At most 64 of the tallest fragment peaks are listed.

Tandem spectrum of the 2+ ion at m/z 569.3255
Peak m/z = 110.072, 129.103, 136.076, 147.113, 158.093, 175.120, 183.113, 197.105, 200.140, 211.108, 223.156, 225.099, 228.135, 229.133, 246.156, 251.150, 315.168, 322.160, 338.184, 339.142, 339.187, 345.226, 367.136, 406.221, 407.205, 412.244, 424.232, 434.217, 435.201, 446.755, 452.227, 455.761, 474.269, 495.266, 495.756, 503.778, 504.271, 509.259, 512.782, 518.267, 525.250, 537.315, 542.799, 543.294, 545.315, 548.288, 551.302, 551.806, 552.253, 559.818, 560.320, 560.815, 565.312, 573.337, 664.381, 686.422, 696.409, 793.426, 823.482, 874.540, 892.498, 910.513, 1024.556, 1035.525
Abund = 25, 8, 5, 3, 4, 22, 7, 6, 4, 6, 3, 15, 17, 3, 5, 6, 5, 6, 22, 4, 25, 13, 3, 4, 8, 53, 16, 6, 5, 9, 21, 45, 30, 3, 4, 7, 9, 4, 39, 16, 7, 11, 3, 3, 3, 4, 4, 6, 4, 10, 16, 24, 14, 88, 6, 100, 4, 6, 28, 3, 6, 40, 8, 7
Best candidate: LNSHLVEVAR
Certainty: very high
Mods: none | Calculated monoisotopic mass: 1136.6302 Da | Precursor error: +5.5 ppm | Residues the ladder does not order: none
Marked peaks: y(6) (686.422), y(5) (573.337), y(7)^2 (412.244), y(8)^2 (455.761), y(8) (910.513), y(9)^2 (512.782), y(4) (474.269), y(7) (823.482), Imm-H (110.072), prec-NH3^2 (560.815), y(1) (175.120), int(SHL) (338.184), b(4) (452.227), b(2) (228.135), prec-H2O^2 (560.320), a(4) (424.232), int(SH) (225.099), b(5) (565.312), y(3) (345.226), a(5) (537.315), b(8)^2 (446.755), y(9)-NH3^2 (504.271), y(9) (1024.556), y(9)-H2O^2 (503.778), b(4)-H2O (434.217), b(7) (793.426), int(SH-CO) (197.105), b(8) (892.498), b(2)-NH3 (211.108), int(HL) (251.150), b(6) (664.381), b(4)-NH3 (435.201), y(2) (246.156), b(3) (315.168), y(1)-NH3 (158.093), b(5)-NH3 (548.288), a(2) (200.140), int(NSH) (339.142), y(2)-NH3 (229.133), int(HL-CO) (223.156)

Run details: The study covers Nitratidesulfovibrio vulgaris str. Hildenborough and Methanococcus maripaludis S2. Recorded for this sample: material: whole cells; medium: CCMA medium, anaerobic, 37 °C; time: stationary phase. The protease used was trypsin. Acquisition details: instrument Orbitrap Exploris 480, fragmentation HCD.